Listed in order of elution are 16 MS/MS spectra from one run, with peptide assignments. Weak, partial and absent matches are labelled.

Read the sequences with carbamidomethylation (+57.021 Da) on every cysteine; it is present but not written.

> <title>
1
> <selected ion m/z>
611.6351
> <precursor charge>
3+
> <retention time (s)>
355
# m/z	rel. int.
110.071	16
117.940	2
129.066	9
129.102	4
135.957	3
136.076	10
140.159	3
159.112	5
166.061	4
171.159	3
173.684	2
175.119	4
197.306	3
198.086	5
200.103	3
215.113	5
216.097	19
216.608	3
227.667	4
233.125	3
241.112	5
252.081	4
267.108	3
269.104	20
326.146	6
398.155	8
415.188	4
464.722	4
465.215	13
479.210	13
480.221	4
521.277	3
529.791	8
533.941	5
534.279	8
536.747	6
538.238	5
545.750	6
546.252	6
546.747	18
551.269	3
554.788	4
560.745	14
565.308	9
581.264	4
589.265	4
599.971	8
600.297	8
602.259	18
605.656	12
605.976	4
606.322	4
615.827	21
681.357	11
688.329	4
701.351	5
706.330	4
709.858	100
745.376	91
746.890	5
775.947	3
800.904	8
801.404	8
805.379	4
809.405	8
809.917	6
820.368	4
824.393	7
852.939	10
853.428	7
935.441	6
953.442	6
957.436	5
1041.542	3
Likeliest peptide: GASQAGMTGYGRPRQ(-17.03)IIS (very low)
Fragment assignments: 709.858: y13²⁺, 745.376: y14²⁺, 615.827: y11²⁺, 216.097: b3, 560.745: b12-NH3²⁺, 681.357: y12²⁺, 136.076: imm. Y, 852.939: y16²⁺, 129.066: b2, 565.308: y10²⁺, 809.405: y15²⁺, 801.404: y15-NH3²⁺ M+1, 800.904: y15-NH3²⁺, 326.146: b4-H2O, 198.086: b3-H2O, 701.351: y13-NH3²⁺, 415.188: b5, 200.103: QA internal

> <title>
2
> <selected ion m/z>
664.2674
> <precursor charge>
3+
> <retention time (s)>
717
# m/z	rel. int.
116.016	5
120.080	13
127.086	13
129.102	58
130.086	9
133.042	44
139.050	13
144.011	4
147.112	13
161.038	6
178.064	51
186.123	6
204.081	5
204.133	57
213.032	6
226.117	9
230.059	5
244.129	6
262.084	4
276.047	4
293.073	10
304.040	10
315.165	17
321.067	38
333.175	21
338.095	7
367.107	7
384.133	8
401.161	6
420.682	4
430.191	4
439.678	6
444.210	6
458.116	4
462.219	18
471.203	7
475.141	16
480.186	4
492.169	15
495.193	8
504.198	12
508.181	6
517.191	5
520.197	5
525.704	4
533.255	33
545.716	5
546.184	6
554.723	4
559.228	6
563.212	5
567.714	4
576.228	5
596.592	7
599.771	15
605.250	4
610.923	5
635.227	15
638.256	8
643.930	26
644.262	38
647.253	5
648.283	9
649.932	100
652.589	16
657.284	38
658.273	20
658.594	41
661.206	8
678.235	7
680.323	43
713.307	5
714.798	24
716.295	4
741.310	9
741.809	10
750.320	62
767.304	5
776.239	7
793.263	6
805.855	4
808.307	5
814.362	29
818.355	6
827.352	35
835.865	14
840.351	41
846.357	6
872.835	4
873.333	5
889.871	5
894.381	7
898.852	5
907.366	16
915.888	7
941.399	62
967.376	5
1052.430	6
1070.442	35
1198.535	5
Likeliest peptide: CCK(+43.01)ADDKETCFAEEGK (fairly high)
Precursor mass error: -3.2 ppm; Explained intensity: 64%; Bonds covered: 15 of 15; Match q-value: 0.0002; Species: Homo sapiens
Fragment assignments: 941.399: y8, 750.320: y13²⁺, 129.102: y1-H2O, 204.133: y2, 133.042: a1, 680.323: y6, 840.351: y7, 658.594: prec-NH3³⁺, 657.284: y11²⁺, 321.067: b2, 1070.442: y9, 827.352: y14-NH3²⁺, 533.255: y5, 714.798: y12²⁺, 333.175: y3, 462.219: y4, 315.165: y3-H2O, 475.141: b3-NH3, 907.366: y15-NH3²⁺, 492.169: b3, 599.771: y10²⁺, 835.865: y14²⁺, 120.080: imm. F, 147.112: y1, 293.073: a2, 741.809: y13-NH3²⁺, 648.283: y11-H2O²⁺, 130.086: y1-NH3, 741.310: y13-H2O²⁺, 661.206: b5-NH3, 915.888: y15²⁺, 776.239: b6-NH3, 678.235: b5, 471.203: y8²⁺, 793.263: b6, 546.184: b4-NH3, 244.129: DK internal, 186.123: y2-H2O, 444.210: y4-H2O, 508.181: CFAE internal, 1052.430: y9-H2O, 610.923: y15³⁺, 563.212: b4, 517.191: b8-NH3²⁺, 1198.535: y10, 576.228: b9²⁺, 567.714: b9-NH3²⁺, 525.704: b8²⁺, 480.186: TCFA internal, 430.191: ADDK internal, 420.682: y7²⁺, 262.084: TC internal

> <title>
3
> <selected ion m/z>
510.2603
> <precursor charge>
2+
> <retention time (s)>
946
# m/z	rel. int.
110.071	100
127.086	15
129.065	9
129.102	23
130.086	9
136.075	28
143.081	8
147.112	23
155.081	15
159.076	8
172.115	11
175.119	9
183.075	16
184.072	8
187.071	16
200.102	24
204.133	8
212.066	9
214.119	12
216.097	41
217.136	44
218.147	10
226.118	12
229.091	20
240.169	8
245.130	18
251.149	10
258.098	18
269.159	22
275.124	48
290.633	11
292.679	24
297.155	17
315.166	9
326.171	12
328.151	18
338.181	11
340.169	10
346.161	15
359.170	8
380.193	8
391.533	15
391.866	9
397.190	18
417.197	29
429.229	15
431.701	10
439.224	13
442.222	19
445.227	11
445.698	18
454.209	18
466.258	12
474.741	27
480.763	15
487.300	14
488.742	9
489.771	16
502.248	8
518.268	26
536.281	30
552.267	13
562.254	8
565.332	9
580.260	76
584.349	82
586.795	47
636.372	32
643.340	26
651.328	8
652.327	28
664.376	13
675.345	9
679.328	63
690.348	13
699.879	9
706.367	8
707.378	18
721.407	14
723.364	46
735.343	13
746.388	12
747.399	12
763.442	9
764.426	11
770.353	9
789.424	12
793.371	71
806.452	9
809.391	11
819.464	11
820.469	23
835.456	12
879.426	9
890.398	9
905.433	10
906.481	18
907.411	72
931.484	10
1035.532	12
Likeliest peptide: AAT(-18.01)AAADFTAK (low)
Fragment assignments: 723.364: y7, 652.327: y6, 474.741: y10²⁺, 129.102: y1-H2O, 147.112: y1, 269.159: a4, 297.155: b4, 439.224: b6, 226.118: b3, 218.147: y2, 130.086: y1-NH3, 143.081: b2

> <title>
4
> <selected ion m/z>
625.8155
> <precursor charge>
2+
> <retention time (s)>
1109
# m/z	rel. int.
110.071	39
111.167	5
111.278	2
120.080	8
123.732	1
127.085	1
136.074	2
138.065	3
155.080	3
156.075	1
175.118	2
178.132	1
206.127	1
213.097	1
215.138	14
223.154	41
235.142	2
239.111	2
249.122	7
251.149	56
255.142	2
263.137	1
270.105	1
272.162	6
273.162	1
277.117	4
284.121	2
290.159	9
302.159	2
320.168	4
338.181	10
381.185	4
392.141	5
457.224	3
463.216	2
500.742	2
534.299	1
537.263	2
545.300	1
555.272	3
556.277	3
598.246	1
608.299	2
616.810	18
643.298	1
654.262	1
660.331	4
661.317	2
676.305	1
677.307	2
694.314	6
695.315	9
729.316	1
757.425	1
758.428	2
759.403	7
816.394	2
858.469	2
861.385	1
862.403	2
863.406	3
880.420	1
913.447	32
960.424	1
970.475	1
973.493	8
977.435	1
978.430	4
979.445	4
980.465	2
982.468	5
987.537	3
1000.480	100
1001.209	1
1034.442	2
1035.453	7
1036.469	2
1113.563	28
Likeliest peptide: HLSPD(-18.01)GQYVPR (fairly high)
Precursor mass error: -3.1 ppm; Explained intensity: 66%; Bonds covered: 7 of 10; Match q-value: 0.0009; Species: Homo sapiens
Fragment assignments: 1000.480: y9, 251.149: b2, 223.154: a2, 110.071: imm. H, 913.447: y8, 1113.563: y10, 616.810: prec-H2O²⁺, 338.181: b3, 982.468: y9-H2O, 979.445: b9, 320.168: b3-H2O, 457.224: y8²⁺, 255.142: y2-NH3, 235.142: YV-CO internal, 500.742: y9²⁺, 816.394: y7, 136.074: imm. Y, 175.118: y1, 534.299: y4, 263.137: YV internal

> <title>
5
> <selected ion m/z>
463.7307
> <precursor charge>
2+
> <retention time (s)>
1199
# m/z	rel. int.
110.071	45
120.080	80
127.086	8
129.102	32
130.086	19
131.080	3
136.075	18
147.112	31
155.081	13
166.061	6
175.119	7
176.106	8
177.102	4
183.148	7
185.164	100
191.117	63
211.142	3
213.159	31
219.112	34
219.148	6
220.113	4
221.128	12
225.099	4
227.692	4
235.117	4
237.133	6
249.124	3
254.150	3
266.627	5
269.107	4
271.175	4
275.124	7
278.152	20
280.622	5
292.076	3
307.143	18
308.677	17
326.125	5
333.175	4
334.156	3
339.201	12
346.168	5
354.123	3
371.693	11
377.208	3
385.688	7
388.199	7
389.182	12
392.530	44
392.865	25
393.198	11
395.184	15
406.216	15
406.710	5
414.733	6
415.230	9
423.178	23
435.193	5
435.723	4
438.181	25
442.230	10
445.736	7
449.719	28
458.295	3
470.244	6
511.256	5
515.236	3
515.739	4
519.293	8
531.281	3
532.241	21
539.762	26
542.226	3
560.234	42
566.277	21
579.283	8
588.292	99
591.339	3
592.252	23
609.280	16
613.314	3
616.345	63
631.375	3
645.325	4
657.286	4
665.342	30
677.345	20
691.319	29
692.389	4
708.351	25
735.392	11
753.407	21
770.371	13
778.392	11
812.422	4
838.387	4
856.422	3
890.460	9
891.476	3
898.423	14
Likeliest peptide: unidentified

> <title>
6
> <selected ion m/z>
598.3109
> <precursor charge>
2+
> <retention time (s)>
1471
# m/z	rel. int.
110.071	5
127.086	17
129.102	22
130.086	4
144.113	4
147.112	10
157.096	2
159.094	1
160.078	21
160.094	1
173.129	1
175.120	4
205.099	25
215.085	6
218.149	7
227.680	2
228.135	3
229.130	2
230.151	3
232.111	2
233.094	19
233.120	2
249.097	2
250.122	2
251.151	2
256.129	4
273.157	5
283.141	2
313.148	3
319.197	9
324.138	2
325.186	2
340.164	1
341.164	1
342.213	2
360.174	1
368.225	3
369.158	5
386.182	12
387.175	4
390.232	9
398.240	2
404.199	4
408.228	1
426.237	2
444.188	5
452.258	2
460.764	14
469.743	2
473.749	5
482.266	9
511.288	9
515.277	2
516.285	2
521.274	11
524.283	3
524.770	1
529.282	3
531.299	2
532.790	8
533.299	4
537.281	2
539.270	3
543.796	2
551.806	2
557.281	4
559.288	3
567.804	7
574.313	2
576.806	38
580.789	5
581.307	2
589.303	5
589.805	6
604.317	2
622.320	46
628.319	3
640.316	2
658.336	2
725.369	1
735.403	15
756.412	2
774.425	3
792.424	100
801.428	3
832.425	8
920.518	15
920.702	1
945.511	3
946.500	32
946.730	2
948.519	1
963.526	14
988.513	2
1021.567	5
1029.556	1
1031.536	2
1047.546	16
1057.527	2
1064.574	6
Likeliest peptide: MTK(+43.01)GITMATAK (fairly high)
Precursor mass error: -2.4 ppm; Explained intensity: 60%; Bonds covered: 10 of 10; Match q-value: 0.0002
Fragment assignments: 792.424: y8, 622.320: y6, 946.500: y9-NH3, 205.099: a2, 129.102: y1-H2O, 233.094: b2, 1047.546: y10-NH3, 735.403: y7, 963.526: y9, 386.182: b3-H2O, 521.274: y5, 147.112: y1, 319.197: y3, 482.266: y9²⁺, 390.232: y4, 532.790: y10²⁺, 218.149: y2, 1064.574: y10, 215.085: b2-H2O, 589.805: prec-H2O²⁺ M+1, 444.188: b4-NH3, 589.303: prec-H2O²⁺, 473.749: y9-NH3²⁺, 273.157: TK(+43.01) internal, 404.199: b3, 130.086: y1-NH3, 945.511: y9-H2O, 229.130: K(+43.01)G internal, 342.213: K(+43.01)GI internal

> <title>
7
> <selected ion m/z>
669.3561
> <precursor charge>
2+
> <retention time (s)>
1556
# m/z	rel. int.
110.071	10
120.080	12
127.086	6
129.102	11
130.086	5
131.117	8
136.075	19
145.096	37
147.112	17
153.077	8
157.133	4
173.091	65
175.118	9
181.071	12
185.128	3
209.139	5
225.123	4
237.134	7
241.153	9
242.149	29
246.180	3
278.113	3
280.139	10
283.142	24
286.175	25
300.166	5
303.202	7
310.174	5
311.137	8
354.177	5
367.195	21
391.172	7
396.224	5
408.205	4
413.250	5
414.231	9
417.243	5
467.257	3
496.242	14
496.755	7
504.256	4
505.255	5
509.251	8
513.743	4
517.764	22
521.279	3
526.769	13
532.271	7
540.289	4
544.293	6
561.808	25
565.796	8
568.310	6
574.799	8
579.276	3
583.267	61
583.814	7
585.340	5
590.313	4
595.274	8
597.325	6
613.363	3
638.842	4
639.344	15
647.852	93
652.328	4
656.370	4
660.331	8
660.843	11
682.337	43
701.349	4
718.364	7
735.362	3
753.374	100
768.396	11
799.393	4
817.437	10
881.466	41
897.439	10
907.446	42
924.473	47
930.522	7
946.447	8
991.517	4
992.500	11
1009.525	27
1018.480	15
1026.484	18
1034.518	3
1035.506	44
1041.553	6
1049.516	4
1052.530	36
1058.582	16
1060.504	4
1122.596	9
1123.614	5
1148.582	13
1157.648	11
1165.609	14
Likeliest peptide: TAIQK(+43.01)AVSEGYK (fairly high)
Precursor mass error: -0.8 ppm; Explained intensity: 55%; Bonds covered: 10 of 11; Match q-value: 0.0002; Species: Homo sapiens
Fragment assignments: 753.374: y7, 173.091: b2, 583.267: y5, 924.473: y8, 1035.506: y9-NH3, 682.337: y6, 907.446: y8-NH3, 145.096: a2, 1052.530: y9, 242.149: IQ internal, 286.175: b3, 517.764: y9-H2O²⁺, 367.195: y3, 136.075: imm. Y, 147.112: y1, 639.344: b6-NH3, 1165.609: y10, 496.242: y4, 526.769: y9²⁺, 1148.582: y10-NH3, 660.843: prec-NH3²⁺, 129.102: y1-H2O, 414.231: b4, 574.799: y10-NH3²⁺, 568.310: b5-NH3, 396.224: b4-H2O, 310.174: y2, 300.166: QK(+43.01) internal, 130.086: y1-NH3, 413.250: IQK(+43.01) internal, 157.133: AI-CO internal, 656.370: b6, 1034.518: y9-H2O, 185.128: AI internal, 735.362: y7-H2O

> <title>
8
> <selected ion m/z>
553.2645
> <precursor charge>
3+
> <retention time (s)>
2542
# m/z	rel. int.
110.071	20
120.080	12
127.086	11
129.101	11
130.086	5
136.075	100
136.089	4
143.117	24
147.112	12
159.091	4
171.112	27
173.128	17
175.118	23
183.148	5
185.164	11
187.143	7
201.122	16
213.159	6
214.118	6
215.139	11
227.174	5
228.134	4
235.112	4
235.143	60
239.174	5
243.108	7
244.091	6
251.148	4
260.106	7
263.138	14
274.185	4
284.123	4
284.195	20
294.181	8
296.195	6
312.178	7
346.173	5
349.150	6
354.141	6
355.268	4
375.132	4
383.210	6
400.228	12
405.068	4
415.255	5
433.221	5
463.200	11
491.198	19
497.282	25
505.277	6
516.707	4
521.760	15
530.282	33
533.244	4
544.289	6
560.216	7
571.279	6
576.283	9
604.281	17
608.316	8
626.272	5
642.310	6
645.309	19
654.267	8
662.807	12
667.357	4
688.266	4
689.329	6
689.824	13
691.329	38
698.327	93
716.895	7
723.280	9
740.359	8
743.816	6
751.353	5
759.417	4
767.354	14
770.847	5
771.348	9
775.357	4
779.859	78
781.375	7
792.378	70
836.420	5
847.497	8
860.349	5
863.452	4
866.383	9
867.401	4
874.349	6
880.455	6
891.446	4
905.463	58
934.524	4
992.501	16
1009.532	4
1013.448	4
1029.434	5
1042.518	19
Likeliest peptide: VYAN(-17.03)GQHLFDFAHR (low); or VYANGQ(-17.03)HLFDFAHR (very low)
Fragment assignments (top candidate): 136.075: imm. Y, 698.327: y12²⁺, 779.859: y13²⁺, 792.378: y6, 235.143: a2, 905.463: y7, 530.282: y4, 175.118: y1, 110.071: imm. H, 645.309: y5, 1042.518: y8, 521.760: y8²⁺, 263.138: b2, 689.824: y12-NH3²⁺, 662.807: y11²⁺, 120.080: imm. F, 771.348: y13-NH3²⁺, 312.178: y2, 383.210: y3, 354.141: AN(-17.03)GQ internal, 689.329: y12-H2O²⁺, 770.847: y13-H2O²⁺, 251.148: HL internal, 775.357: y6-NH3

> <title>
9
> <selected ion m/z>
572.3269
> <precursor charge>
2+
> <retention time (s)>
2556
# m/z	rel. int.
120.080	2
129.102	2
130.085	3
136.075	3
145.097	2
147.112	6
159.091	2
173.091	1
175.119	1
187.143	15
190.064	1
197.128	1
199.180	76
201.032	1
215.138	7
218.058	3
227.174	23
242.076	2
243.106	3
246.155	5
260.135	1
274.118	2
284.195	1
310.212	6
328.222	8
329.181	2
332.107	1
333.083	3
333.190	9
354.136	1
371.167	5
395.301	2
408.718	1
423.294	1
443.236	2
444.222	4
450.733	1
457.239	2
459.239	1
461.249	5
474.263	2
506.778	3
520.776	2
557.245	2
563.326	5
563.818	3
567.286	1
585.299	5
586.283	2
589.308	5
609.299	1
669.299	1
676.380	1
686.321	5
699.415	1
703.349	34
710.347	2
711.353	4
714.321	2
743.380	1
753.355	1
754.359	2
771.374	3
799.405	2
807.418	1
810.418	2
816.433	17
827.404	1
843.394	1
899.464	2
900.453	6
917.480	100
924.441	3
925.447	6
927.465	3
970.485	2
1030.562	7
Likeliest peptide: LITINQQWK (high)
Precursor mass error: -4.8 ppm; Explained intensity: 82%; Bonds covered: 8 of 8; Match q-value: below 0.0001; Species: Homo sapiens
Fragment assignments: 917.480: y7, 199.180: a2, 703.349: y5, 227.174: b2, 816.433: y6, 187.143: IT-CO internal, 333.190: y2, 328.222: b3, 215.138: IT internal, 1030.562: y8, 147.112: y1, 900.453: y7-NH3, 310.212: b3-H2O, 563.326: prec-H2O²⁺, 589.308: y4, 461.249: y3, 686.321: y5-NH3, 371.167: NQQ internal, 444.222: y3-NH3, 563.818: prec-NH3²⁺, 130.085: y1-NH3, 243.106: NQ internal, 506.778: y8-H2O²⁺, 457.239: TINQ internal, 159.091: imm. W, 443.236: y3-H2O, 899.464: y7-H2O, 129.102: y1-H2O, 557.245: NQQW internal, 799.405: y6-NH3, 329.181: TIN internal, 197.128: IT-H2O internal, 423.294: b4-H2O, 408.718: y6²⁺, 450.733: y7-NH3²⁺, 459.239: y7²⁺

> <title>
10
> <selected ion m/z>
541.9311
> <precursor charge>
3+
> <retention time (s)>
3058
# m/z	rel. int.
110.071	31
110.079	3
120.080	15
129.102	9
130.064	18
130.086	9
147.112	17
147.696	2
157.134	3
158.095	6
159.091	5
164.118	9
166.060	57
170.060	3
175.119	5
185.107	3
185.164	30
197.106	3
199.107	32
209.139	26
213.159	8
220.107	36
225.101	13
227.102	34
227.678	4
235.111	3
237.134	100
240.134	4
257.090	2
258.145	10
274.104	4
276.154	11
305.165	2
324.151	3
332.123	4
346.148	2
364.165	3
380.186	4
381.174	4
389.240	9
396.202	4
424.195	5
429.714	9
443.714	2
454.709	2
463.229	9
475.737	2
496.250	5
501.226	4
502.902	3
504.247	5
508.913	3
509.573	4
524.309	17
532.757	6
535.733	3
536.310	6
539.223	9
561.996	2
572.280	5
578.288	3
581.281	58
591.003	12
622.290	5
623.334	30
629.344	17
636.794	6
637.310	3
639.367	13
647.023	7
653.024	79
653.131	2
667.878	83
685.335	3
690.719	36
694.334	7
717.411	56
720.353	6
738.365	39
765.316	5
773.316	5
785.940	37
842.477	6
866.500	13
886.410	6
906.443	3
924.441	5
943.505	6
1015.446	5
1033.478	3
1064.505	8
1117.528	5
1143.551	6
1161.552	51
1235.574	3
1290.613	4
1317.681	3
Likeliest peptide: VHPEPGT(-18.01)WDSFLEK (fairly high)
Precursor mass error: -0.9 ppm; Explained intensity: 41%; Bonds covered: 12 of 13; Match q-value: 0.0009; Species: Homo sapiens
Fragment assignments: 237.134: b2, 581.281: y10²⁺, 1161.552: y10, 738.365: y6, 110.071: imm. H, 623.334: y5, 209.139: a2, 147.112: y1, 120.080: imm. F, 276.154: y2, 258.145: y2-H2O, 130.086: y1-NH3, 129.102: y1-H2O, 539.223: PGT(-18.01)WD internal, 389.240: y3, 463.229: b4, 1064.505: y9, 694.334: y12²⁺, 532.757: y9²⁺, 886.410: b8, 536.310: y4, 720.353: y6-H2O, 1143.551: y10-H2O, 636.794: y11-H2O²⁺, 159.091: imm. W, 572.280: y10-H2O²⁺, 924.441: y7, 424.195: PGT(-18.01)W internal, 504.247: y8²⁺, 501.226: b9²⁺, 1290.613: y11, 381.174: PEPG internal, 685.335: y12-H2O²⁺, 906.443: y7-H2O, 535.733: b10-H2O²⁺, 443.714: b8²⁺

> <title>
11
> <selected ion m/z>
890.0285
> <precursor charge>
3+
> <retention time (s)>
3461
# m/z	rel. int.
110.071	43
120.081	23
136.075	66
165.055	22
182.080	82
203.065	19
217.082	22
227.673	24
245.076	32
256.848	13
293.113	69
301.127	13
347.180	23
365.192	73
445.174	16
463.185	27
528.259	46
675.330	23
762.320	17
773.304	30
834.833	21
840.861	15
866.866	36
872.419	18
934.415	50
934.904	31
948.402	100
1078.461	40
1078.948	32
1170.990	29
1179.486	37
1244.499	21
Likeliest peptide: NLHYFNSDSFASHPN(+0.98)YPYSDEY (low); or NLHYFN(+0.98)SDSFASHPNYPYSDEY (very low)
Fragment assignments (top candidate): 948.402: b16²⁺, 182.080: y1, 365.192: b3, 293.113: y2-H2O, 136.075: imm. Y, 528.259: b4, 110.071: imm. H, 1078.461: b9, 1179.486: b20²⁺, 866.866: b15²⁺, 245.076: DE internal, 773.304: y6, 1170.990: b20-NH3²⁺, 463.185: PYSD internal, 347.180: b3-H2O, 675.330: b5, 120.081: imm. F, 217.082: DE-CO internal, 203.065: SD internal, 301.127: HY internal

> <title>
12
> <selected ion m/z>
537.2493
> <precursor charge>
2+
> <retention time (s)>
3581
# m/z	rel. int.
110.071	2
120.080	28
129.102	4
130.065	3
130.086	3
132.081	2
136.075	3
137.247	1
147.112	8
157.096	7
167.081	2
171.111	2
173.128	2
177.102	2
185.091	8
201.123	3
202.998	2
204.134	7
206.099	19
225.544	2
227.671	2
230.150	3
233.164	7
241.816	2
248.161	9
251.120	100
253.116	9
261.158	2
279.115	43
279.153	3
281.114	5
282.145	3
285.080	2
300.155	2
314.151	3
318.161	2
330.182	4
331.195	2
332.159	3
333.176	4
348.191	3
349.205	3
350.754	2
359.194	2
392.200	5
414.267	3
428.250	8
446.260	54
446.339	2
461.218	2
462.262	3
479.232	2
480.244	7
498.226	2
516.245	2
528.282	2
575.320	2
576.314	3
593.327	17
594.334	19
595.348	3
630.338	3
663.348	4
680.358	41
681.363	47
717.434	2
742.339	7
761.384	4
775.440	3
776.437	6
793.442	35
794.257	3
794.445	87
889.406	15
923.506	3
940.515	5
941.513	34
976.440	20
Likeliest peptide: PSFFDFEGK (high)
Precursor mass error: -2.3 ppm; Explained intensity: 17%; Bonds covered: 8 of 8; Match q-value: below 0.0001; Species: Homo sapiens
Fragment assignments: 120.080: imm. F, 976.440: y8, 889.406: y7, 185.091: b2, 147.112: y1, 742.339: y6, 480.244: y4, 157.096: a2, 204.134: y2, 333.176: y3, 129.102: y1-H2O, 130.086: y1-NH3, 314.151: b3-H2O, 332.159: b3, 461.218: b4-H2O, 167.081: b2-H2O, 479.232: b4

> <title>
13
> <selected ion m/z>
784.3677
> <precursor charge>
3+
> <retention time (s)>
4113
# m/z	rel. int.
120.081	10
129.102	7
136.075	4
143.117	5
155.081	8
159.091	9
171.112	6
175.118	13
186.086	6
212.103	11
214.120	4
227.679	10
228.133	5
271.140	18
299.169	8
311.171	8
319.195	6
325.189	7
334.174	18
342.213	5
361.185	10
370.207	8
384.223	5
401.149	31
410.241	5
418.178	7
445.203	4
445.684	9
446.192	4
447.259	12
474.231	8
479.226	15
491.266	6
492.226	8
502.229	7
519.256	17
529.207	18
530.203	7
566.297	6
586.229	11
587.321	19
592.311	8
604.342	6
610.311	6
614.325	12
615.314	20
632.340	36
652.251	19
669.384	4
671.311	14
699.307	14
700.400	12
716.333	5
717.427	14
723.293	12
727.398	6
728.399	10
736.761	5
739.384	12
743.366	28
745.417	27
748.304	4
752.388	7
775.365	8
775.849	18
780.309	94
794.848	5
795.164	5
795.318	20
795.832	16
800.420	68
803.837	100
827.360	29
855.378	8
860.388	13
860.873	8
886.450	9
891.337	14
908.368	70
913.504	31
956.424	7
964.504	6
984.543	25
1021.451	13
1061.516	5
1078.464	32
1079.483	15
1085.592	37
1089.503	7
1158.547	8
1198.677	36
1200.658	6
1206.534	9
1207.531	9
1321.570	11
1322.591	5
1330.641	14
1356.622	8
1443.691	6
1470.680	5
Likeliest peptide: IGQGYIIPGMDQGLQGACMGER (high)
Precursor mass error: -2.4 ppm; Explained intensity: 52%; Bonds covered: 16 of 21; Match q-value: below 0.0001; Species: Homo sapiens
Fragment assignments: 803.837: y15²⁺, 780.309: y7, 908.368: y8, 632.340: b6, 1078.464: y10, 401.149: PGMD internal, 745.417: b7, 615.314: b6-NH3, 795.318: y15-NH3²⁺, 652.251: y5, 529.207: PGMDQ internal, 334.174: GYI internal, 519.256: b5, 891.337: y8-NH3, 717.427: a7, 1330.641: b13, 860.388: y16²⁺, 175.118: y1, 1021.451: y9, 447.259: GYII internal, 723.293: y6, 614.325: b6-H2O, 1321.570: y12, 586.229: PGMDQG internal, 361.185: y3, 728.399: b7-NH3, 1207.531: y11 M+1, 1206.534: y11, 445.684: y8-H2O²⁺, 299.169: b3, 492.226: y4, 155.081: PG internal, 370.207: LQGA internal, 502.229: b5-NH3, 604.342: a6, 171.112: b2, 186.086: GQ internal, 794.848: y15-H2O²⁺, 143.117: a2, 136.075: imm. Y

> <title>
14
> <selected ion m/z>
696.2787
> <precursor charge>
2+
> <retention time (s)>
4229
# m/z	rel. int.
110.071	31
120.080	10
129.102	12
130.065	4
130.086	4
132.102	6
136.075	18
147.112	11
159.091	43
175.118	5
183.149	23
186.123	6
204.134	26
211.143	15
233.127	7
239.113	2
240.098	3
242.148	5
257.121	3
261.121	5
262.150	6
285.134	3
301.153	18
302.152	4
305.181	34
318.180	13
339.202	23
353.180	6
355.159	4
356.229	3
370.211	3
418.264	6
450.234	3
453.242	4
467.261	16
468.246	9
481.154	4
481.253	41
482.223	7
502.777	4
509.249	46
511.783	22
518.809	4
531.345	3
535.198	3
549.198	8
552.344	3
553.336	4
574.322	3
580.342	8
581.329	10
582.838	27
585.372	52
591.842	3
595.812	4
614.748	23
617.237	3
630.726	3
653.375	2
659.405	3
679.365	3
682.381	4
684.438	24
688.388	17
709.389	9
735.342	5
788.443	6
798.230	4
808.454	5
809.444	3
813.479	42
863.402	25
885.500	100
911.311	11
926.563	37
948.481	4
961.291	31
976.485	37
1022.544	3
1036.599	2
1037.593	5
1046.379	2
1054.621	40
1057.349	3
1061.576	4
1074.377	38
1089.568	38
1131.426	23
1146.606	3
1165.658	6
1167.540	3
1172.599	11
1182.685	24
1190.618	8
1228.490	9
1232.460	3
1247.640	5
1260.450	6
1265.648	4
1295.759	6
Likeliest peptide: YPGGDCSSDIWI, carrying a sodium ion in place of a proton (+21.982 Da) at an undetermined site (low)
Fragment assignments: 159.091: imm. W, 1074.377: b10, 961.291: b9, 1131.426: y10, 136.075: imm. Y, 318.180: y2, 1228.490: y11, 233.127: a2, 1260.450: b11, 132.102: y1, 261.121: b2, 1232.460: a11, 1046.379: a10

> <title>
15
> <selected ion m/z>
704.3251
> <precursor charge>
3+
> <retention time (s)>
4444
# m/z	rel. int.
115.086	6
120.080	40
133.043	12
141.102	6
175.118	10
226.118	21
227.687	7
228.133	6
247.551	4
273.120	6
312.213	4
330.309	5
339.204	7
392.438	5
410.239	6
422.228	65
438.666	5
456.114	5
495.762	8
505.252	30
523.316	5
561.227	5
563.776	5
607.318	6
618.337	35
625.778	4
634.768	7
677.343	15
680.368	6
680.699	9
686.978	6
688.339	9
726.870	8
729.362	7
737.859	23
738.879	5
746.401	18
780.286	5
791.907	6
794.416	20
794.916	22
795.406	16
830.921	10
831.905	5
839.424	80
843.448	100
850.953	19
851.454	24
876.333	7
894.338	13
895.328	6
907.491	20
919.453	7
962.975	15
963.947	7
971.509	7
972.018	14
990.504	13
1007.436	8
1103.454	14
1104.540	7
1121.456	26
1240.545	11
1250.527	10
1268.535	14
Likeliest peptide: unidentified

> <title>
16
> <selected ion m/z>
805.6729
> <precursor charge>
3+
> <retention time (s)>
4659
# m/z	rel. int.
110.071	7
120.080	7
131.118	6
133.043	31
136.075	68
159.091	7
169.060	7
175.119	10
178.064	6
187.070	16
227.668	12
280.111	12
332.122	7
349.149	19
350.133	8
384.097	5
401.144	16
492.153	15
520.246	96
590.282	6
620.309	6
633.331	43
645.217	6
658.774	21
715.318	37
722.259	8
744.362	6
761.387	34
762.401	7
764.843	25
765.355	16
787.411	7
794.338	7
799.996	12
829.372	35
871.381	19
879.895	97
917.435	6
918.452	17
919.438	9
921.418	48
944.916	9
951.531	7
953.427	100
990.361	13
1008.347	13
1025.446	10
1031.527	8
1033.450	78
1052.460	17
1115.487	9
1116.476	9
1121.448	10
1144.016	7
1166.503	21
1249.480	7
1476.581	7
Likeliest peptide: no peptide assigned

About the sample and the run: The biological source of the sample is Homo sapiens. Biopsy ground in liquid nitrogen, TCA/acetone precipitation, urea solubilisation, reduction/alkylation, trypsin digestion; EASY-nLC 1200 nanoflow LC, Orbitrap Exploris 480, label-free. Sample details: material: colon biopsy tissue; clinical group: severe ulcerative colitis; treatment: none (no infliximab history). Digestion enzyme: trypsin. Instrument used: Orbitrap Exploris 480. Fragmentation used: HCD.